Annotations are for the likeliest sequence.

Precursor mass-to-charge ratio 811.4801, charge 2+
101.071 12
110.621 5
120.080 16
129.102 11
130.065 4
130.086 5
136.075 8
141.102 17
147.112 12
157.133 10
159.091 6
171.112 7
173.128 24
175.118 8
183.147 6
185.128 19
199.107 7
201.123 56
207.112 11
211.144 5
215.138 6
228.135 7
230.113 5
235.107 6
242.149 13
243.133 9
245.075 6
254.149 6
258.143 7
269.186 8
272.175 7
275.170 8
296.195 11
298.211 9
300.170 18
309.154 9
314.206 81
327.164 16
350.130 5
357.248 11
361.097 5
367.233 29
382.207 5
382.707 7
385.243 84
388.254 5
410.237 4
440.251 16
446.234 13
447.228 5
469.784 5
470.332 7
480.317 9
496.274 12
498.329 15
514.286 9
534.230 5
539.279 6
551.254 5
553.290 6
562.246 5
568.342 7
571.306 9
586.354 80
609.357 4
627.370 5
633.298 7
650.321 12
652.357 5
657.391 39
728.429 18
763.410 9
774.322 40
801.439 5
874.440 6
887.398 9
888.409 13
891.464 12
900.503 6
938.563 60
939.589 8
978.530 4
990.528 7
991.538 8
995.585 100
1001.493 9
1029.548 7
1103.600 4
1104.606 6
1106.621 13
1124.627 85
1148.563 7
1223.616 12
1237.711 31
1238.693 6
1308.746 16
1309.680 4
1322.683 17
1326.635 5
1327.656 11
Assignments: 147.112 is y1 | 275.170 is y2 | 388.254 is y3 | 586.354 is y5 | 657.391 is y6 | 728.429 is y7 | 938.563 is y9 | 469.784 is y9++ | 995.585 is y10 | 1124.627 is y11 | 1237.711 is y12 | 1308.746 is y13 | 201.123 is b2 | 314.206 is b3 | 385.243 is b4 | 498.329 is b5 | 627.370 is b6 | 129.102 is y1-H2O | 130.086 is y1-NH3 | 258.143 is y2-NH3 | 568.342 is y5-H2O | 1106.621 is y11-H2O | 296.195 is b3-H2O | 367.233 is b4-H2O | 480.317 is b5-H2O | 609.357 is b6-H2O | 173.128 is a2 | 357.248 is a4 | 470.332 is a5 | 157.133 is int. LA-CO | 171.112 is int. PT-CO | 183.147 is int. PL-CO | 185.128 is int. LA | 199.107 is int. PT | 211.144 is int. PL | 215.138 is int. TL | 242.149 is int. LQ | 243.133 is int. IQ(+0.98) | 298.211 is int. LLA | 440.251 is int. PTLQ | 101.071 is immonium Q
Proposed peptide: SLLAIQ(+0.98)GPLAAPTLQK (almost certain, 99%)
Modifications: deamidation on Q6 | Theoretical neutral mass: 1620.9451 Da | Intensity explained: 66% | Bonds covered: 12 of 15 | Organism: Marchantia polymorpha | Stretches of unproven order: S1-L2, P8-L9, P12-T13

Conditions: The specimen is from Marchantia polymorpha. The proteins had been digested by trypsin. MS2 spectra: HCD, acquired on Q Exactive Plus.